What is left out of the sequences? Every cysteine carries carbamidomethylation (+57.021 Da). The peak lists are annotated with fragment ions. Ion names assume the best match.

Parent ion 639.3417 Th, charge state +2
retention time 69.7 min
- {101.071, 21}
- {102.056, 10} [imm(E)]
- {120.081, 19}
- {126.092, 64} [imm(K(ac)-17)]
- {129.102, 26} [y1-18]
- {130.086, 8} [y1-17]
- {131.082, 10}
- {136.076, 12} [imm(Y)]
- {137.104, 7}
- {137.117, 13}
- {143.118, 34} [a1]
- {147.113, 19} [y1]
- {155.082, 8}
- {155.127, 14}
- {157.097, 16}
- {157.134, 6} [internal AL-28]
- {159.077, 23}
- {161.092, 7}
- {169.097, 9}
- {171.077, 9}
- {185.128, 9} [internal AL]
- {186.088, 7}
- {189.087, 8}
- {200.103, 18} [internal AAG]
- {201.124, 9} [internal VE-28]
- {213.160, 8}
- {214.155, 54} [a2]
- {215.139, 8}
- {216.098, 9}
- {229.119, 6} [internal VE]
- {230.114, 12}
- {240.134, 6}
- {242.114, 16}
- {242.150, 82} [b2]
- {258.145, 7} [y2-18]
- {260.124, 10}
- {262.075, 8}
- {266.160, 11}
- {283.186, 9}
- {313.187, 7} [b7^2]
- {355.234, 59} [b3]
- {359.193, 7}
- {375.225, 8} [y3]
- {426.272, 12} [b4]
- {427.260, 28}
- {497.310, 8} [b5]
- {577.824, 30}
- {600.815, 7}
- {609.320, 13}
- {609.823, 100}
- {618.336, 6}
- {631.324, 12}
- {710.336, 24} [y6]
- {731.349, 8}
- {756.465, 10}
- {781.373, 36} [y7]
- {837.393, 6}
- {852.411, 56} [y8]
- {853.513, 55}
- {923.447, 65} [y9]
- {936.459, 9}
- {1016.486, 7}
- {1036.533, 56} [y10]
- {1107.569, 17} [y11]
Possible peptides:
1. K(+42.01)ALAAAGYDVEK (prob. 0.55)
2. (+42.01)-KALAAAGYDVEK (prob. 0.40)
Observed mass: 1276.669 Da

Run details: The biological source of the sample is Homo sapiens. The sample: material: cells; strain: 143B.TK- and its rho0 derivative (mixed); method: SILAC labelling, Q Exactive; silac mix: rho0 cells versus parental 143B.TK- cells. Cleavage enzyme: trypsin. Peptides were fragmented with HCD.